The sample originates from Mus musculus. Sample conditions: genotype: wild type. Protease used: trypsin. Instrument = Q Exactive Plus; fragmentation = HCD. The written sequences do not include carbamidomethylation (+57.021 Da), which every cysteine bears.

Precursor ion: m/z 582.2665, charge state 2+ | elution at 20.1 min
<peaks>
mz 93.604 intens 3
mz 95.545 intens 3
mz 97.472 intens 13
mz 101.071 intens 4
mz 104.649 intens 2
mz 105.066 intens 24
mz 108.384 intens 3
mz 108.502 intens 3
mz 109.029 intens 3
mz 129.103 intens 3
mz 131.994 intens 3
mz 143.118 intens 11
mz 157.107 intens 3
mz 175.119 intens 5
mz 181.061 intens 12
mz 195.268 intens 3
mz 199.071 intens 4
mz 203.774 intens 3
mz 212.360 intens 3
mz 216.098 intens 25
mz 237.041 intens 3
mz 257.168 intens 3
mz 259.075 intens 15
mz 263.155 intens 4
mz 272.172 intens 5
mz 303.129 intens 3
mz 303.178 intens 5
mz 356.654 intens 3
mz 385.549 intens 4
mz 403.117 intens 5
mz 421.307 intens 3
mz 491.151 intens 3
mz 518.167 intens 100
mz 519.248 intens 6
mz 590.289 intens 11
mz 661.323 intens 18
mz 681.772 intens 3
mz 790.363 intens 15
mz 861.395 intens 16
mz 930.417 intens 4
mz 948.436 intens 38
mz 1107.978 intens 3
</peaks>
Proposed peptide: SQSAEAASEQR (confidence 99%)
Calculated mass: 1162.5214 Da | Mass error: -2.6 ppm | Cleavages seen: 8 of 10 | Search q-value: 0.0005 | Protein match: WASH complex subunit 2 (Washc2, Q6PGL7) | Residues: 1305-1315
Explained peaks:
mz,ion
175.119,y_1
303.178,y_2
519.248,y_4
590.289,y_5
661.323,y_6
790.363,y_7
861.395,y_8
948.436,y_9
216.098,b_2
303.129,b_3
157.107,y_1-H2O
930.417,y_9-H2O
199.071,b_2-NH3
101.071,immonium Q